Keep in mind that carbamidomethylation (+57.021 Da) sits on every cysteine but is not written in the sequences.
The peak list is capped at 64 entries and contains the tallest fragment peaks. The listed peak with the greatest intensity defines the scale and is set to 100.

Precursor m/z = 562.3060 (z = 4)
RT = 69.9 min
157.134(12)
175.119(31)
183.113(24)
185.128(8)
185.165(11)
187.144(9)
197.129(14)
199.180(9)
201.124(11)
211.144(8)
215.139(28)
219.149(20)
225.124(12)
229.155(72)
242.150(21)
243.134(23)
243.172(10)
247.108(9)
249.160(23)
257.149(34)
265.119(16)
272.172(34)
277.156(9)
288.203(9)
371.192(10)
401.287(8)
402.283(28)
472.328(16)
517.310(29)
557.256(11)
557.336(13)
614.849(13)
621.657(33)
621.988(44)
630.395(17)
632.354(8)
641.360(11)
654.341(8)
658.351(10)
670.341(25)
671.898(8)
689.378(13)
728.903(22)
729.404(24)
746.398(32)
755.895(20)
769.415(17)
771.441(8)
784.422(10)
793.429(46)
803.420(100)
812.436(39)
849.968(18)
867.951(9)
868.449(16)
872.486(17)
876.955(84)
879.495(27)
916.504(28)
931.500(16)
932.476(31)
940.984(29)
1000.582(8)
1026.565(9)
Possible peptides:
1. AALEYLEDIDLKTLEKEPR	0.99
Mods: none; Theoretical neutral mass: 2245.1842 Da; Precursor error: +4.8 ppm; Bond coverage: 12 of 18; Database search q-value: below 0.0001; Measured neutral mass: 2245.195 Da; Order taken from the database: A1-E4, D8-I9, E15-E17
Marked peaks: 175.12 [y1] | 272.17 [y2] | 557.34 [y9^2] | 614.85 [y10^2] | 658.35 [y5] | 728.90 [y12^2] | 729.40 [y12^2 M+1] | 771.44 [y6] | 784.42 [y13-18^2] | 793.43 [y13^2] | 849.97 [y14^2] | 872.49 [y7] | 931.50 [y15^2] | 1000.58 [y8]

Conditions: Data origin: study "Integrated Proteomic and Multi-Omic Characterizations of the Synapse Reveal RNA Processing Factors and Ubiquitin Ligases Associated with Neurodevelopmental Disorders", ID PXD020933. Organisms in this study: Homo sapiens and Mus musculus. Recorded for this sample: strain: hiPSC-derived induced neurons; material: induced neurons; time: 3 weeks; extract: postsynaptic density fraction. Digestion enzyme: trypsin. Data were collected with HCD fragmentation on Q Exactive.